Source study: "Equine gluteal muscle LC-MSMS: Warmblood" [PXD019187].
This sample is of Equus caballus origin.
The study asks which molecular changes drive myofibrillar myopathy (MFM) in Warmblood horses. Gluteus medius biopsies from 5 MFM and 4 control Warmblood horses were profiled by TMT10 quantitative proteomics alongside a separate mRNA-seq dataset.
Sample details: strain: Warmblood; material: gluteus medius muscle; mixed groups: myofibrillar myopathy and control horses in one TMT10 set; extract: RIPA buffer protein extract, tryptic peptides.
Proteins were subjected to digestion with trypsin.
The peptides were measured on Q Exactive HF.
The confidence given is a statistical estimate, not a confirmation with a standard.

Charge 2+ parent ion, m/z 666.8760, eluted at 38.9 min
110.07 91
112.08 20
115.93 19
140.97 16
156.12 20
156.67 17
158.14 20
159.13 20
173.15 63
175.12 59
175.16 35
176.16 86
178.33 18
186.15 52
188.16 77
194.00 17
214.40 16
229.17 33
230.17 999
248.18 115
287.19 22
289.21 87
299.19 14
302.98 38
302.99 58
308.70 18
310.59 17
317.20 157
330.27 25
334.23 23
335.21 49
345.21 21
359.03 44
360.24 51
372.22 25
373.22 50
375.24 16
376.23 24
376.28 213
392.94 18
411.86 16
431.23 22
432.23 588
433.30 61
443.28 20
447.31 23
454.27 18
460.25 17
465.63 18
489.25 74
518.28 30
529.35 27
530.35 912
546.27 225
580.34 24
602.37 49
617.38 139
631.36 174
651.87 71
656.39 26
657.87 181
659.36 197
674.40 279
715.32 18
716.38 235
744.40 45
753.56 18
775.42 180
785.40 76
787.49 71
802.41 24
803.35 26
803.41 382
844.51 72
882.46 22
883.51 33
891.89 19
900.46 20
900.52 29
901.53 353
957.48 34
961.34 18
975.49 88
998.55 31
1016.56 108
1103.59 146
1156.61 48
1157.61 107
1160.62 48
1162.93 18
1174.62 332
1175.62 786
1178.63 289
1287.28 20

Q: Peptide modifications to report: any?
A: Yes, modified as follows: a TMT 6/10/11-plex tag on the N-terminus and a TMT 6/10/11-plex tag on K10.

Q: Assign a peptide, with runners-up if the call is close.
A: (+229.16)-SDGGLGSPGK(+229.16)
Match probability: 0.99
Alternative assignments: nothing close

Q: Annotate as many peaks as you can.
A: 230.17 (whole tag), 530.35 (y3), 432.23 (b2), 803.41 (b7), 901.53 (y8), 674.40 (y5), 716.38 (b6), 546.27 (b4), 376.28 (y1), 659.36 (b5), 657.87 (prec-H2O 2+), 775.42 (a7), 631.36 (a5), 317.20 (b1), 617.38 (y4), 1016.56 (y9), 289.21 (a1), 785.40 (b7-H2O), 489.25 (b3), 844.51 (y7), 787.49 (y6), 433.30 (y2), 957.48 (b9), 883.51 (y8-H2O), 998.55 (y9-H2O), 518.28 (a4), 656.39 (y5-H2O), 882.46 (b8-H2O), 900.46 (b8)

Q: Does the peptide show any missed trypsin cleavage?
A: Zero.